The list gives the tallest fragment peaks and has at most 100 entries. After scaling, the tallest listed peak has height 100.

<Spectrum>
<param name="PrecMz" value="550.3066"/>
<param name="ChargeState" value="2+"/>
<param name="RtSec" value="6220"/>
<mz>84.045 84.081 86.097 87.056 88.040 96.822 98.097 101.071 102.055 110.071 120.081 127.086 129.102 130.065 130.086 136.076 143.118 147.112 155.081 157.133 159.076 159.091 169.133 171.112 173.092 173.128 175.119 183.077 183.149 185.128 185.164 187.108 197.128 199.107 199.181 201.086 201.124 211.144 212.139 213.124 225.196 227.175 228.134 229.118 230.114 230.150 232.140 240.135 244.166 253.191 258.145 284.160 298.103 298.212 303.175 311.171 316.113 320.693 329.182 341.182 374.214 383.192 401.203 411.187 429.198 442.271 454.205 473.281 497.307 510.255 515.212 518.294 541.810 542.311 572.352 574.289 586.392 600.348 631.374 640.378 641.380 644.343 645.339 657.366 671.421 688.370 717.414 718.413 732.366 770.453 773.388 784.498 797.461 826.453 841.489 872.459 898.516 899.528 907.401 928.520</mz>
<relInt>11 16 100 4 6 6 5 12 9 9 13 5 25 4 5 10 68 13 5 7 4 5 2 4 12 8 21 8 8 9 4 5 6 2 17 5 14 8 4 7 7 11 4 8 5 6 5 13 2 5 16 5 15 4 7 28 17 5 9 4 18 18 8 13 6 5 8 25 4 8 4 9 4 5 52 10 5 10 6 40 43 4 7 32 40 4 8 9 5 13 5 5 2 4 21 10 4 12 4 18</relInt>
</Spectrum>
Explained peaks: imm L/I = 86.097, y6 = 572.352, y7 = 671.421, y5 = 473.281, y1 = 175.119, y4 = 374.214, b3 = 316.113, b3-H2O = 298.103, b4-H2O = 411.187, y9 = 899.528, a2 = 173.092, imm E-H2O = 84.045, a1 = 102.055, a4 = 401.203, b2-H2O = 183.077, b5-H2O = 510.255, y3 = 303.175, b4 = 429.198, imm D = 88.040, y8 = 784.498, y2 = 232.140, b2 = 201.086, VVV internal = 298.212
Putative peptide: EADIVVVAAGR [almost certain]
Elemental formula: C47H82N14O16
Theoretical neutral mass: 1098.6033 Da
Precursor mass error: -4.2 ppm
Matched intensity: 35%
Cleavages seen: 9 of 10

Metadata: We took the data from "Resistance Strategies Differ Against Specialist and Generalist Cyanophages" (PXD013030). Sample details: organism: Synechococcus; treatment: uninfected. Protein cleavage by trypsin. Spectra from Q Exactive, fragmentation method HCD.